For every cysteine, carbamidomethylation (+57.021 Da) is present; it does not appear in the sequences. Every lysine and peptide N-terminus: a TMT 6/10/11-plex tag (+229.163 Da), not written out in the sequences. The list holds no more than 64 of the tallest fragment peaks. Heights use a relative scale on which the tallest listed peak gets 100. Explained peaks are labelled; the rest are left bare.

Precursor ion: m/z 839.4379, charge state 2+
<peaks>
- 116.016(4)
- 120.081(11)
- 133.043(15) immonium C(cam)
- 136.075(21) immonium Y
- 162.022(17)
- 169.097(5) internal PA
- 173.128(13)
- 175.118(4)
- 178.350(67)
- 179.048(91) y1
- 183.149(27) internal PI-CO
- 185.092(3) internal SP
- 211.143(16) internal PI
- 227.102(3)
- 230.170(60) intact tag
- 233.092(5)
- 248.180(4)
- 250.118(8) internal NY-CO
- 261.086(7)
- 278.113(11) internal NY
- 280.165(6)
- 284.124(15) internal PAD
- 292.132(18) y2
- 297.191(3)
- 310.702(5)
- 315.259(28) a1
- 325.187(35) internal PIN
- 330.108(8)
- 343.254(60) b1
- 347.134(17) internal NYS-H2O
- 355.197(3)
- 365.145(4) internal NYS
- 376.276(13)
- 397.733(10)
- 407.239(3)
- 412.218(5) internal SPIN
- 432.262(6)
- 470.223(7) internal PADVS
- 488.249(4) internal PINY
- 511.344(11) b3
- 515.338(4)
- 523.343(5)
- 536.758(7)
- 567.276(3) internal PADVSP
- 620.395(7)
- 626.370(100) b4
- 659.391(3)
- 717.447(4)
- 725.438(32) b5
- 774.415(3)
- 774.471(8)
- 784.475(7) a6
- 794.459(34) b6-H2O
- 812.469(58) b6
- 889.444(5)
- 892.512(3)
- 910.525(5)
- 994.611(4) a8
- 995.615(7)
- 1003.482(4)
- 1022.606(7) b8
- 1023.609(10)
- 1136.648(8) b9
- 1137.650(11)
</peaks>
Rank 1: LPADVSPINYSLC (confidence 99%)
Calculated mass: 1676.8646 Da
Mass error: -2.0 ppm
Share of listed intensity explained: 72%
Cleavages seen: 9 of 12
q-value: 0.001
Neutral mass: 1676.861 Da
Cleavage: one end was not made by the enzyme

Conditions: The study's record names Homo sapiens and Mus musculus. Experimental condition: material: patient-derived xenograft tumor; clinical group: ER-positive breast cancer; fraction: 05. Protease for the digest: trypsin. Spectra from LTQ Orbitrap, fragmentation method HCD.